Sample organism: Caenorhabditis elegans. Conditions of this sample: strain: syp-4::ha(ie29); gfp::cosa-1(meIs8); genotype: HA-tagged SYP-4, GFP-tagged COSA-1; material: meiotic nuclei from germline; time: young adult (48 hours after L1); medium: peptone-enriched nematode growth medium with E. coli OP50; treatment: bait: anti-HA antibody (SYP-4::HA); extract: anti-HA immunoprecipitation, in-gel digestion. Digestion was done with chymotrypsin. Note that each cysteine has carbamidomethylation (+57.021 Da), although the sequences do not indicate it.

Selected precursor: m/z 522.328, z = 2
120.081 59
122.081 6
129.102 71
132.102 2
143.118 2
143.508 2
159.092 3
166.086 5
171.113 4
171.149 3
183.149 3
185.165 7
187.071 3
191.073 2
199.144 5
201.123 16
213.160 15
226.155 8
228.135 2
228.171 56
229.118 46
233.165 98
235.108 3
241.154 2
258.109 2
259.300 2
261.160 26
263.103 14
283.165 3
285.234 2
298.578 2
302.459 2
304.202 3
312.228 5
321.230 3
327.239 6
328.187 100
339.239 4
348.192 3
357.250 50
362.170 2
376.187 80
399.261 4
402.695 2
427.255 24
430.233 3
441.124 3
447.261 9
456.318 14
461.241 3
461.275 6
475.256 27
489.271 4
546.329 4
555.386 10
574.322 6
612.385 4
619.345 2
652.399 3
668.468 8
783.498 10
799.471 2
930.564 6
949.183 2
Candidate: IFDLVVKPL
Certainty: 0.99
Competing matches: none
Intensity explained: 81% | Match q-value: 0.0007 | Neutral mass: 1042.641 Da | Order not shown by the fragments: K7-P8
Interpreted peaks:
m/z 132.10: y1
m/z 357.25: y3
m/z 456.32: y4
m/z 555.39: y5
m/z 668.47: y6
m/z 783.50: y7
m/z 930.56: y8
m/z 261.16: b2
m/z 376.19: b3
m/z 489.27: b4
m/z 339.24: y3-H2O
m/z 233.17: a2
m/z 348.19: a3
m/z 461.28: a4
m/z 171.15: internal VV-CO
m/z 185.17: internal LV-CO
m/z 199.14: internal VV
m/z 201.12: internal DL-CO
m/z 213.16: internal LV
m/z 226.16: internal KP
m/z 228.17: internal VK
m/z 229.12: internal DL
m/z 235.11: internal FD-CO
m/z 263.10: internal FD
m/z 312.23: internal LVV
m/z 327.24: internal VVK
m/z 328.19: internal DLV
m/z 427.26: internal DLVV
m/z 475.26: internal FDLV
m/z 120.08: Imm-F